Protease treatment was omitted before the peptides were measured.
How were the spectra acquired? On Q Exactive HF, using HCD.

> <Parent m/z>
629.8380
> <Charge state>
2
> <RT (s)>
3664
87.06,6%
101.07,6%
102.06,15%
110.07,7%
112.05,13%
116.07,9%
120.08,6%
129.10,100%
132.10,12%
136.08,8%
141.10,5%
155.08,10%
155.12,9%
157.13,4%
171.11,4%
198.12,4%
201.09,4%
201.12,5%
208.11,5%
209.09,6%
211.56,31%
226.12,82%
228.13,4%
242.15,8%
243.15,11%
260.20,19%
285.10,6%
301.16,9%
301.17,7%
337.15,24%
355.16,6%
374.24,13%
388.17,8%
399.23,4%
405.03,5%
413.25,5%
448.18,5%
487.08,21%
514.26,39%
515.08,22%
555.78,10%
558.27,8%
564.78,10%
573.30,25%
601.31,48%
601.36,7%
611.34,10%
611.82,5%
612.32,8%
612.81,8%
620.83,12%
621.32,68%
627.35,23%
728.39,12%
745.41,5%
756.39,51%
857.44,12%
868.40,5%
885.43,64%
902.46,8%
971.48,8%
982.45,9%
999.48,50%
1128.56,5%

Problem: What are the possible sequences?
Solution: RELDLEENKL (prob. 99%)

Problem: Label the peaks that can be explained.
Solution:
| m/z | ion |
|---|---|
| 132.10 | y1 +L |
| 260.20 | y2 +K |
| 374.24 | y3 +N |
| 745.41 | y6 +LEE |
| 399.23 | b3 +REL |
| 514.26 | b4 +D |
| 627.35 | b5 +L |
| 756.39 | b6 +E |
| 885.43 | b7 +E |
| 999.48 | b8 +N |
| 868.40 | b7-17 |
| 982.45 | b8-17 |
| 555.78 | b9-17^2+ |
| 728.39 | a6 |
| 857.44 | a7 |
| 971.48 | a8 |
| 620.83 | prec-18^2+ |
| 621.32 | prec-17^2+ |
| 87.06 | Imm-N |
| 102.06 | Imm-E |